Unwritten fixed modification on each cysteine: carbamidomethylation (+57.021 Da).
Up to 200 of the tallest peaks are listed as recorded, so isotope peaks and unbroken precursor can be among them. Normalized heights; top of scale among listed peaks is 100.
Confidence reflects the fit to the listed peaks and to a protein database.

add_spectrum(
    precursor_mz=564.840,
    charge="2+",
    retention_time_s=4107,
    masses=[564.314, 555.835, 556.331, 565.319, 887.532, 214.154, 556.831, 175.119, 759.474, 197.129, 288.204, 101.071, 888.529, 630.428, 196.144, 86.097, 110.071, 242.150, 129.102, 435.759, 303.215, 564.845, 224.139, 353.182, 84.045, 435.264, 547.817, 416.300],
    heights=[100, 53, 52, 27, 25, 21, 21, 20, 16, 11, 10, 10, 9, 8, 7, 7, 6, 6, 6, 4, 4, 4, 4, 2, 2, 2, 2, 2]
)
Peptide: QIQETLIKR
Probability correct: 0.99
Modified residues: none
Explained intensity: 45%
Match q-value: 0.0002
Protein match: Tail-specific protease prc (prc, Q88M55)
Measured neutral mass: 1127.665 Da
Order not shown by the fragments: Q1-I2, T5-L6
What each peak is:
mz,ion
175.119,y1
303.215,y2
416.300,y3
630.428,y5
759.474,y6
887.532,y7
242.150,b2
435.264,y7-H2O 2+
435.759,y7-NH3 2+
224.139,b2-H2O
353.182,b3-NH3
101.071,a1
214.154,a2
555.835,prec-H2O 2+
564.845,prec 2+
84.045,imm. E-H2O
86.097,imm. L/I
888.529,y7 13C

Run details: Sample species: Pseudomonas putida KT2440. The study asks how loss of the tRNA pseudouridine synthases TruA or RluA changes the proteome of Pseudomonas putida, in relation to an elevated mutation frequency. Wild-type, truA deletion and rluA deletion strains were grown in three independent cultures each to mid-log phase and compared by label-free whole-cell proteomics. The sample: strain: PaW85 (KT2440 isogenic); material: whole cells; genotype: wild type; medium: M9 glucose + casamino acids; time: mid-log phase. The proteins underwent trypsin digestion. Measurements were performed with LTQ Orbitrap XL as the instrument.